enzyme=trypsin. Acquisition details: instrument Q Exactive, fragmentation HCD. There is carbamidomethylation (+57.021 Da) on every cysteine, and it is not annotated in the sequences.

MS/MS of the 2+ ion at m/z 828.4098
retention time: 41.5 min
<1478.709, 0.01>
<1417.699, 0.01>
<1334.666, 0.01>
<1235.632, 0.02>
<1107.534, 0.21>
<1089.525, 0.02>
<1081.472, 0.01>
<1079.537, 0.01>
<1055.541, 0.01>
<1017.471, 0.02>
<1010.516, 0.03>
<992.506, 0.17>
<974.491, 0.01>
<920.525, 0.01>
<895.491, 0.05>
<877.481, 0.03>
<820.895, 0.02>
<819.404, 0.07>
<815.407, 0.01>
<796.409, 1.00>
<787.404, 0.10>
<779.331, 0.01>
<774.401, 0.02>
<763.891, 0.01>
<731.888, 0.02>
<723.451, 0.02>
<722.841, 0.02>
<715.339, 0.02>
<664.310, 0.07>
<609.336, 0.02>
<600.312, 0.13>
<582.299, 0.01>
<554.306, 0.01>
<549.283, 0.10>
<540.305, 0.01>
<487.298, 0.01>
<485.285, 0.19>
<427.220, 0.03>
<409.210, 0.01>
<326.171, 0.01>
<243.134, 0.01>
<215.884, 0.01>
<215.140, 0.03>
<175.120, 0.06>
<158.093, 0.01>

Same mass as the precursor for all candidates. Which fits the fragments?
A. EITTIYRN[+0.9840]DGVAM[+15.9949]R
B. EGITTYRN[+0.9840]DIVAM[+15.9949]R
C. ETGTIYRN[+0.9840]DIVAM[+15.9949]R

Answer: A (EITTIYRN[+0.9840]DGVAM[+15.9949]R). Looking at matched b and y ions, we get 10 for A, 3 for B and 3 for C.

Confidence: near certain, 99%
Fragment matches: precursor-CH4SO(2+) at 796.41 | b9 at 1107.53 | y5-CH4SO at 485.29 | b8 at 992.51 | y6-CH4SO at 600.31 | y5 at 549.28 | y6 at 664.31 | precursor-H2O(2+) at 819.40 | y1 at 175.12 | a2 at 215.14 | b7 at 877.48 | b4-H2O at 427.22 | y7-CH4SO at 715.34 | y13-CH4SO(2+) at 731.89 | b9-H2O at 1089.53 | b2 at 243.13 | y7 at 779.33 | b5-H2O at 540.31 | b13-CH4SO at 1417.70 | y9-NH3 at 1081.47 | b12 at 1334.67 | b8-H2O at 974.49 | a9 at 1079.54 | b3-H2O at 326.17 | y1-NH3 at 158.09 | y13(2+) at 763.89